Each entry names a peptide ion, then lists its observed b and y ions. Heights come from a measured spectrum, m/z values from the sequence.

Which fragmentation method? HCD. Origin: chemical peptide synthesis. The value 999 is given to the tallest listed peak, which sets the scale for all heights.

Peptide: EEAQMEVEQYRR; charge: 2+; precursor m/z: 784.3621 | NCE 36
- 175.119 ... 789 y1
- 259.092 ... 519 b2
- 330.130 ... 210 b3
- 331.220 ... 30 y2
- 425.730 ... 300 y6^2
- 458.188 ... 160 b4
- 490.251 ... 80 y7^2
- 494.283 ... 70 y3
- 555.772 ... 150 y8^2
- 589.229 ... 100 b5
- 619.801 ... 140 y9^2
- 622.342 ... 250 y4
- 655.320 ... 999 y10^2
- 718.271 ... 30 b6
- 719.841 ... 390 y11^2
- 751.385 ... 140 y5
- 817.340 ... 20 b7
- 850.453 ... 160 y6
- 979.496 ... 130 y7
- 1110.536 ... 150 y8
- 1238.595 ... 30 y9
- 1309.632 ... 20 y10
- 1393.605 ... 120 b11

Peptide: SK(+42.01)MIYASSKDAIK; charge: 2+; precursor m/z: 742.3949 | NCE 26
- 147.113 ... 240 y1
- 258.145 ... 969 b2
- 331.234 ... 50 y3
- 389.185 ... 789 b3
- 502.269 ... 270 b4
- 612.800 ... 40 b11^2
- 613.826 ... 200 y11^2
- 661.388 ... 120 y6
- 665.333 ... 60 b5
- 698.879 ... 60 y12^2
- 748.420 ... 270 y7
- 819.457 ... 470 y8
- 982.520 ... 999 y9
- 1095.604 ... 649 y10
- 1153.556 ... 60 b10
- 1224.593 ... 150 b11
- 1226.645 ... 849 y11
- 1337.677 ... 190 b12

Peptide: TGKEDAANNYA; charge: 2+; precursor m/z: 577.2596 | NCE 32
- 159.076 ... 90 b2
- 253.118 ... 480 y2
- 287.171 ... 60 b3
- 367.161 ... 40 y3
- 394.183 ... 210 b8^2
- 416.214 ... 120 b4
- 451.204 ... 519 b9^2
- 481.204 ... 40 y4
- 531.241 ... 190 b5
- 532.736 ... 180 b10^2
- 602.278 ... 290 b6
- 673.315 ... 450 b7
- 787.358 ... 450 b8
- 867.348 ... 100 y8
- 901.401 ... 999 b9

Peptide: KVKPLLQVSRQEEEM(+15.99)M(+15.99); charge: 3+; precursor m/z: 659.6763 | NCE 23
- 166.053 ... 579 y1
- 228.171 ... 30 b2
- 313.089 ... 380 y2
- 340.247 ... 20 b6^2
- 356.266 ... 50 b3
- 404.276 ... 80 b7^2
- 442.131 ... 130 y3
- 453.810 ... 110 b8^2
- 497.326 ... 40 b9^2
- 571.174 ... 50 y4
- 575.377 ... 90 b10^2
- 649.771 ... 20 y10^2
- 679.487 ... 40 b6
- 700.216 ... 30 y5
- 703.928 ... 300 b12^2
- 768.449 ... 430 b13^2
- 807.545 ... 20 b7
- 811.382 ... 50 y13^2
- 832.970 ... 799 b14^2
- 875.429 ... 40 y14^2
- 906.488 ... 999 b15^2
- 924.963 ... 30 y15^2
- 984.376 ... 20 y7
- 1071.408 ... 80 y8
- 1170.477 ... 40 y9

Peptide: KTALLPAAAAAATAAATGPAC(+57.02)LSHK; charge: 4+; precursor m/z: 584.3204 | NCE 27
- 147.113 ... 87 y1
- 312.708 ... 200 b6^2
- 348.226 ... 100 b7^2
- 371.204 ... 62 y3
- 383.745 ... 312 b8^2
- 406.708 ... 87 y7^2
- 414.271 ... 175 b4
- 419.263 ... 699 b9^2
- 435.219 ... 150 y8^2
- 454.782 ... 649 b10^2
- 485.742 ... 175 y9^2
- 490.300 ... 237 b11^2
- 499.921 ... 25 y16^3
- 521.261 ... 187 y10^2
- 525.819 ... 100 b12^2
- 527.355 ... 587 b5
- 556.779 ... 487 y11^2
- 576.343 ... 50 b13^2
- 592.298 ... 562 y12^2
- 603.309 ... 150 y20^3
- 642.822 ... 861 y13^2
- 644.318 ... 87 y5
- 678.340 ... 999 y14^2
- 695.445 ... 462 b7
- 713.859 ... 812 y15^2
- 715.356 ... 75 y6
- 749.378 ... 599 y16^2
- 766.482 ... 599 b8
- 784.896 ... 250 y17^2
- 812.408 ... 337 y7
- 820.415 ... 200 y18^2
- 837.519 ... 637 b9
- 855.933 ... 37 y19^2
- 869.430 ... 549 y8
- 904.460 ... 50 y20^2
- 908.556 ... 250 b10
- 970.477 ... 362 y9
- 979.594 ... 62 b11
- 1041.515 ... 237 y10
- 1112.552 ... 125 y11
- 1183.589 ... 87 y12

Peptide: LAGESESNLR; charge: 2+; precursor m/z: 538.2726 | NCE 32
- 175.119 ... 40 y1
- 185.128 ... 260 b2
- 242.150 ... 90 b3
- 288.203 ... 20 y2
- 353.180 ... 10 y6^2
- 371.193 ... 30 b4
- 402.246 ... 20 y3
- 489.278 ... 150 y4
- 618.321 ... 110 y5
- 705.353 ... 500 y6
- 834.395 ... 90 y7
- 891.417 ... 999 y8
- 962.454 ... 400 y9